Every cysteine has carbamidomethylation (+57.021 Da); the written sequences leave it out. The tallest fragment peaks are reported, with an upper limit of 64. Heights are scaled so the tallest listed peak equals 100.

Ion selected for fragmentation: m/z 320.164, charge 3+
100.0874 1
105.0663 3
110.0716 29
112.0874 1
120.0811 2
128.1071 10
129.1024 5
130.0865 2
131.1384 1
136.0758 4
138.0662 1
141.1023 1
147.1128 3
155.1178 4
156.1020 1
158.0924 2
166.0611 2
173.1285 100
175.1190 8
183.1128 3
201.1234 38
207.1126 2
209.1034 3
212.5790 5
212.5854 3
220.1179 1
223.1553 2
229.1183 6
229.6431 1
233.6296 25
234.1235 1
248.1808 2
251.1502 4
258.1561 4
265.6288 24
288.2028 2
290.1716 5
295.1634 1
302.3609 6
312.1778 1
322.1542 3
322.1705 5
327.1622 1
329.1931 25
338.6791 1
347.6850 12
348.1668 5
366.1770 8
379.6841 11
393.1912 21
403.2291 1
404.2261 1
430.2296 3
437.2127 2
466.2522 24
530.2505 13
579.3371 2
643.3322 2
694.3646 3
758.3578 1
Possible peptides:
1) SIDLHAM(ox)R	0.99
PTMs: oxidation on M7
Calculated mass: 957.4702 Da
Bonds covered: 6 of 7
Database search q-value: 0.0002
Order not shown by the fragments: S1-I2
Labelled peaks: 110.0716 = imm(H), 112.0874 = imm(R-NH3), 158.0924 = y1-NH3, 173.1285 = a2, 175.1190 = y1, 183.1128 = b2-H2O, 201.1234 = b2, 209.1034 = HA internal, 223.1553 = LH-CO internal, 229.1183 = ID internal, 233.6296 = y4-CH4SO^2+, 251.1502 = LH internal, 258.1561 = y2-CH4SO, 265.6288 = y4^2+, 290.1716 = y5-CH4SO^2+, 322.1542 = y2, 322.1705 = y5^2+, 329.1931 = y3-CH4SO, 347.6850 = y6-CH4SO^2+, 366.1770 = DLH internal, 379.6841 = y6^2+, 393.1912 = y3, 437.2127 = DLHA internal, 466.2522 = y4-CH4SO, 530.2505 = y4, 579.3371 = y5-CH4SO, 643.3322 = y5, 694.3646 = y6-CH4SO, 758.3578 = y6

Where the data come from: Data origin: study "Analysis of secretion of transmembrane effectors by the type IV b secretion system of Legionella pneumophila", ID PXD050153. The sample was prepared from Legionella pneumophila. Peptides were generated by digestion with trypsin. Fragmentation: HCD; instrument: Q Exactive.